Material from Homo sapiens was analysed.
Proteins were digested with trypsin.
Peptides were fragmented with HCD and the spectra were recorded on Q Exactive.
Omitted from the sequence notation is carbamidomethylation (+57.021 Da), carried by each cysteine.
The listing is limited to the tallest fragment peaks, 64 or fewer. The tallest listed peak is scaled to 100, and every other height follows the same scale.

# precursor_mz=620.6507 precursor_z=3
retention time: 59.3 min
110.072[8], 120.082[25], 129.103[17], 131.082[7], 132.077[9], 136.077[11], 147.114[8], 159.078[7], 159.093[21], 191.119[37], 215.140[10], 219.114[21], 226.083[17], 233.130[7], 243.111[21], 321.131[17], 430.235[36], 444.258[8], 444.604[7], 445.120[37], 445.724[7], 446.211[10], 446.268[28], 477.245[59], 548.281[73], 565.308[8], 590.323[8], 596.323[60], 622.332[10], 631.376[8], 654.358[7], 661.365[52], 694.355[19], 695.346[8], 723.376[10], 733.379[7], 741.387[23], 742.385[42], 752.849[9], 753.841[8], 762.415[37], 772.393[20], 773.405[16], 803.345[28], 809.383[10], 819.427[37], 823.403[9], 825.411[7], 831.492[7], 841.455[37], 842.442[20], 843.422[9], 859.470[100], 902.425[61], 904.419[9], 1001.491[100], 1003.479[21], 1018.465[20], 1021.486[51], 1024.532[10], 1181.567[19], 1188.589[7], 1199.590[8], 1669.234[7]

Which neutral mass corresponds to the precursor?
1858.930 Da, obtained as 3 × (m/z − 1.00728).

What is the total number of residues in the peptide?
Length: 17 residues.

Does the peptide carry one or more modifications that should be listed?
No, there is none to report.

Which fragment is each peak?
859.470 y8
1001.491 b9
548.281 y5
902.425 b8
477.245 y4
661.365 y6
762.415 y7
841.455 y8-H2O
430.235 y8^2
803.345 b7
159.093 imm. W
842.442 y8-NH3
136.077 imm. Y
215.140 internal TL
843.422 b16^2
110.072 imm. H
1199.590 b11
131.082 a2
159.078 b2

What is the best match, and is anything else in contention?
SAWGTHYVVPTLASQSR
Probability: 99%
Runners-up: none found